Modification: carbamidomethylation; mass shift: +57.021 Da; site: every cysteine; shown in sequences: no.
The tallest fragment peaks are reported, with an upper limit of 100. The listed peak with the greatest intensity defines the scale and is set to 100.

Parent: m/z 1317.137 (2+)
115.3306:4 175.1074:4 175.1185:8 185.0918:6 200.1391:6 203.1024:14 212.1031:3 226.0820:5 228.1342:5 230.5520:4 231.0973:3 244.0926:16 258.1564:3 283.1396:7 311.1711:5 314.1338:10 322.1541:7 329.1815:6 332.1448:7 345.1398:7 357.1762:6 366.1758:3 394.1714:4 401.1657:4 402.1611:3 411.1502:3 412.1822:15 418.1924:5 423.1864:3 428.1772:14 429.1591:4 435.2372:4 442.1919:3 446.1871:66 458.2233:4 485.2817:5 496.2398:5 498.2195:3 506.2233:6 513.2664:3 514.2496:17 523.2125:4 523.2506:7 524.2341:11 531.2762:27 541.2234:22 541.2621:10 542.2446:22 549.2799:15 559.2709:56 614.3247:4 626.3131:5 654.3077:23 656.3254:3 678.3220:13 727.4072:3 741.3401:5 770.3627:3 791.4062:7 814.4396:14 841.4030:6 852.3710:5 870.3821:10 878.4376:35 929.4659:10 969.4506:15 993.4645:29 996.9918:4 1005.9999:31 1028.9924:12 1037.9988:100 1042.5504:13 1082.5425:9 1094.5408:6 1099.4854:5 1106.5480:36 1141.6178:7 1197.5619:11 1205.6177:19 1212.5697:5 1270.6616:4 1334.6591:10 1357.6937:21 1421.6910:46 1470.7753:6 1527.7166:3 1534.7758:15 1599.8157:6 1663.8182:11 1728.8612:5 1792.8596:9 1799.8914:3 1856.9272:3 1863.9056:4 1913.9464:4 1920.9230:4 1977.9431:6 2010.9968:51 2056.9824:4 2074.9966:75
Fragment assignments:
m/z 175.1185: y1
m/z 322.1541: y2
m/z 435.2372: y3
m/z 549.2799: y4
m/z 678.3220: y5
m/z 791.4062: y6
m/z 878.4376: y7
m/z 993.4645: y8
m/z 1106.5480: y9
m/z 1205.6177: y10
m/z 1334.6591: y11
m/z 1421.6910: y12
m/z 1534.7758: y13
m/z 1663.8182: y14
m/z 1792.8596: y15
m/z 1863.9056: y16
m/z 1920.9230: y17
m/z 1977.9431: y18
m/z 2074.9966: y19
m/z 1037.9988: y19²⁺
m/z 1094.5408: y20²⁺
m/z 203.1024: b2
m/z 332.1448: b3
m/z 446.1871: b4
m/z 559.2709: b5
m/z 656.3254: b6
m/z 770.3627: b8
m/z 841.4030: b9
m/z 1099.4854: b11
m/z 1212.5697: b12
m/z 1527.7166: b15
m/z 258.1564: y2-CH4SO
m/z 485.2817: y4-CH4SO
m/z 614.3247: y5-CH4SO
m/z 727.4072: y6-CH4SO
m/z 814.4396: y7-CH4SO
m/z 929.4659: y8-CH4SO
m/z 1042.5504: y9-CH4SO
m/z 1141.6178: y10-CH4SO
m/z 1270.6616: y11-CH4SO
m/z 1357.6937: y12-CH4SO
m/z 1470.7753: y13-CH4SO
m/z 1599.8157: y14-CH4SO
m/z 1728.8612: y15-CH4SO
m/z 1799.8914: y16-CH4SO
m/z 1856.9272: y17-CH4SO
m/z 1913.9464: y18-CH4SO
m/z 2010.9968: y19-CH4SO
m/z 2056.9824: y19-H2O
m/z 1005.9999: y19-CH4SO²⁺
m/z 1028.9924: y19-H2O²⁺
m/z 185.0918: b2-H2O
m/z 314.1338: b3-H2O
m/z 428.1772: b4-H2O
m/z 429.1591: b4-NH3
m/z 541.2621: b5-H2O
m/z 542.2446: b5-NH3
m/z 175.1074: a2
m/z 418.1924: a4
m/z 531.2762: a5
m/z 200.1391: NI-CO internal
m/z 212.1031: PGG internal
m/z 226.0820: EN-H2O internal
m/z 228.1342: NI internal
m/z 231.0973: TE internal
m/z 244.0926: EN internal
m/z 283.1396: PGGA internal
m/z 345.1398: TEN internal
m/z 357.1762: ENI internal
m/z 412.1822: PGGAE internal
m/z 458.2233: TENI internal
m/z 541.2234: PGGAEE internal
Top hit: TTENIPGGAEEISEVLDSLENLM[Oxidation]R
How sure: 0.99
Modifications: oxidation on M23; Formula: C109H181N29O44S; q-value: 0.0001; Protein match: Dystrophin (DMD, P11532); Residues: 1291-1314; Organism: Homo sapiens; Precursor neutral mass: 2632.259 Da; Order not fixed by the main ion series: none

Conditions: The analysed material came from Homo sapiens. Conditions of this sample: material: right atrium biopsy; clinical group: mitral valve regurgitation; fraction: 12. Cleaved with trypsin. Data were collected with HCD fragmentation on Q Exactive.